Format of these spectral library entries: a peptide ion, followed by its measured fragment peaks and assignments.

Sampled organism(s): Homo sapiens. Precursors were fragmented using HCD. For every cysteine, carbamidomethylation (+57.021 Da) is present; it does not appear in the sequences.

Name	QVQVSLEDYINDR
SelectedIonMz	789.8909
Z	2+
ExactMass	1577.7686
MZ,int,ion
120.081,2139,
136.076,455,imm Y
175.119,1582,y1+
183.113,620,SL-H2O internal
201.123,480,SL internal
211.109,1144,b2-NH3+
213.087,432,
227.102,427,
228.134,1481,b2+
244.166,469,
260.198,591,
284.124,2502,
339.166,10000,b3-NH3+
365.218,615,
393.217,605,
397.208,564,
404.188,1209,y3+
410.241,762,
438.235,1703,b4-NH3+
506.296,468,
507.257,2479,
517.267,465,y4+
525.261,551,b5-NH3+
614.325,1748,
619.788,1248,
624.331,1342,
680.331,2191,y5+
795.369,2169,y6+
906.398,465,y7-H2O+
924.403,3792,y7+
996.466,641,
1001.456,484,
1012.461,500,
1037.491,3252,y8+
1057.525,1166,
1124.526,7402,y9+
1136.517,1098,
1203.633,545,
1223.592,1365,y10+
1238.567,595,
Confidence: firm